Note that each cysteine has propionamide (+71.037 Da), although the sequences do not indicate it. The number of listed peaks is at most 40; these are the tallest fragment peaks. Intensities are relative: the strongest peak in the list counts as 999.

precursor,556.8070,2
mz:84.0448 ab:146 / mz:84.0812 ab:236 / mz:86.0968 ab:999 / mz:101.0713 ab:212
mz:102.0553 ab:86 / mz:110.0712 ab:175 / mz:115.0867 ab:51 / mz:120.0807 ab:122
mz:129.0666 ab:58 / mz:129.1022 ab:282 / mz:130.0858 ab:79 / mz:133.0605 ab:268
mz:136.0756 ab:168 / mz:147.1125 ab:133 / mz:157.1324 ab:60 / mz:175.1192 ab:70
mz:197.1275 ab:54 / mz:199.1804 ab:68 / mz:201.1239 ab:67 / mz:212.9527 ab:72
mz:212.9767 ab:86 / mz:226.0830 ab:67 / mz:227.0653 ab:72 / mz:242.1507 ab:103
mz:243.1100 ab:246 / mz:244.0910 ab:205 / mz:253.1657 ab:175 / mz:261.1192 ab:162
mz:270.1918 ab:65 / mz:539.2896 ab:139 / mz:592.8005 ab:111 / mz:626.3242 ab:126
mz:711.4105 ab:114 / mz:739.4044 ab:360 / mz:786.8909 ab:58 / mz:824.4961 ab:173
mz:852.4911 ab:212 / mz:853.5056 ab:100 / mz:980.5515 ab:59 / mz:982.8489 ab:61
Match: LRPGDSIIQN, probability 99%
Modifications: none; Calculated monoisotopic mass: 1111.5986 Da; Mass error: +0.8 ppm; Bond coverage: 6 of 9; Measured neutral mass: 1111.599 Da; Stretches of unproven order: L1-R2, P3-D5
Assigned peaks:
m/z 133.0605: y1
m/z 261.1192: y2
m/z 270.1918: b2
m/z 539.2896: b5
m/z 626.3242: b6
m/z 739.4044: b7
m/z 852.4911: b8
m/z 980.5515: b9
m/z 243.1100: y2-H2O
m/z 244.0910: y2-NH3
m/z 253.1657: b2-NH3
m/z 711.4105: a7
m/z 824.4961: a8
m/z 201.1239: int SI
m/z 242.1507: int IQ
m/z 84.0448: imm Q-NH3
m/z 86.0968: imm L/I
m/z 101.0713: imm Q

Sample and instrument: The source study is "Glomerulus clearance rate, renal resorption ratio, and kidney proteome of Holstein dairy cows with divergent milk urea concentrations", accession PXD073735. The sample was sourced from Bos taurus. Sample conditions: strain: German Holstein; material: kidney cortex and medulla; medium: total mixed ration, 15% crude protein. Protein digestion was performed with trypsin. Acquisition instrument: Q Exactive HF.